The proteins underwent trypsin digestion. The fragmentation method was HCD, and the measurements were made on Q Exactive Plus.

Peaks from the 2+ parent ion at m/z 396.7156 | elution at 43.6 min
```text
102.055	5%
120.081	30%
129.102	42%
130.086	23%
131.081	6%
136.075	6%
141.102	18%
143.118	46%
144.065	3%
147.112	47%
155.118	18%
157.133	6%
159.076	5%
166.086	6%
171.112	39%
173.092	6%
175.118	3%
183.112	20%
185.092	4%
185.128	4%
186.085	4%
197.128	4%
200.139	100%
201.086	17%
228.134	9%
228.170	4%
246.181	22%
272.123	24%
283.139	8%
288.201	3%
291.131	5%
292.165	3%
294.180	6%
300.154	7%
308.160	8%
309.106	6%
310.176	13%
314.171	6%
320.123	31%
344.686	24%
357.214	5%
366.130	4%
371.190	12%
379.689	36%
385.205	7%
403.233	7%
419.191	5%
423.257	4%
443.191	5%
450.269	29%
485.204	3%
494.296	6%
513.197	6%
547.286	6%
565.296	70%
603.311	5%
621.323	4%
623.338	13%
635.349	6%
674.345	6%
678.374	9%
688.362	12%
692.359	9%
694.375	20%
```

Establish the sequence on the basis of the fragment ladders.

The precursor at m/z 396.7156 with charge 2+ has a neutral mass of 791.417 Da.

Series: y; read from: C-terminus; start: water plus a proton (19.018):
y1 147.112: +128.094 = K
y2 246.181: +99.069 = V
y4 450.269: +204.088 = maybe F + G; order not shown
y5 565.296: +115.027 = D
y6 678.374: +113.078 = L/I
How far from the last y ion to MH+? 114.05 = N

So far the sequence reads NLD[204.088 Da]VK, with masses in place of the unread parts. Each L may be isoleucine.

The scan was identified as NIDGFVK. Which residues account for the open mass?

204.088: GF, 204.090 by calculation
The whole peptide comes to 791.418 Da, against 791.417 measured.

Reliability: 99%
Identified fragments: y1 +K at 147.112; y2 +V at 246.181; y4 +GF at 450.269; y5 +D at 565.296; y6 +I at 678.374; b2 +NI at 228.134; y1-18 at 129.102; y1-17 at 130.086; y2-18 at 228.170; y5-18 at 547.286; a2 at 200.139; internal DGF at 320.123; internal DGFV at 419.191; Imm-F at 120.081